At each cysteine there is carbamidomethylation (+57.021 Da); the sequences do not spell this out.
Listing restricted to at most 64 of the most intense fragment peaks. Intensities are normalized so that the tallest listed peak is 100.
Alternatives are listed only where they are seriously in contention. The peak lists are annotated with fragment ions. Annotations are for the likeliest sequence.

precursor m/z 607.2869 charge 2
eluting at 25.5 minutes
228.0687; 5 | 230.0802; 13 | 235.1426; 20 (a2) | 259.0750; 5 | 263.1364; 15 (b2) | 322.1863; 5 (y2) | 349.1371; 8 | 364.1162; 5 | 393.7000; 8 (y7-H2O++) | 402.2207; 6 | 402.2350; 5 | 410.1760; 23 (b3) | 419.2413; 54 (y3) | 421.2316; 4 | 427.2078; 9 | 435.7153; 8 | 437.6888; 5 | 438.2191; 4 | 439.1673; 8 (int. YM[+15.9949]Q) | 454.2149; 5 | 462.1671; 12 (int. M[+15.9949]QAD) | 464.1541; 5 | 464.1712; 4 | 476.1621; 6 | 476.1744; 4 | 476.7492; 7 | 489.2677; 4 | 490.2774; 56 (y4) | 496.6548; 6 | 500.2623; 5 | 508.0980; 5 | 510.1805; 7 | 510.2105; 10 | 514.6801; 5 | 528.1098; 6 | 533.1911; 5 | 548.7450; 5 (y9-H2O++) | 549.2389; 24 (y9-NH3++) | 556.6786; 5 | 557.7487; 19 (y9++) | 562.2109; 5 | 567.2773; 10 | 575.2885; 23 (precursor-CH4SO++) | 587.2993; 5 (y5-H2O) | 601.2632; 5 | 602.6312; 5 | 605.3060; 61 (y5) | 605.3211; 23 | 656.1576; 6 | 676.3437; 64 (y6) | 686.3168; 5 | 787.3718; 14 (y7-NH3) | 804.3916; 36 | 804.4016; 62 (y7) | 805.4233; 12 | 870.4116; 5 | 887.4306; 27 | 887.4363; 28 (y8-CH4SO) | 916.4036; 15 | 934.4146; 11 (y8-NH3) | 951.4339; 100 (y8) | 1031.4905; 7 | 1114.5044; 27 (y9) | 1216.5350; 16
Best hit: VYM[+15.9949]QADAPFR
Confidence: 0.99
Modified residues: oxidation on M3 | Matched intensity: 65% | Backbone bonds with an ion: 8 of 9 | Source protein: Efflux pump membrane transporter (acrB2, A0A0H3C4R5) | Organism: Caulobacter vibrioides

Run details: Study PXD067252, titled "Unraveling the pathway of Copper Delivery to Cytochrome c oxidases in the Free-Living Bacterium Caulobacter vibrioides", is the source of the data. Organism of origin: Caulobacter vibrioides NA1000. The sample: strain: NA1000; material: whole cells. Digestion was done with trypsin. MS used: timsTOF Pro.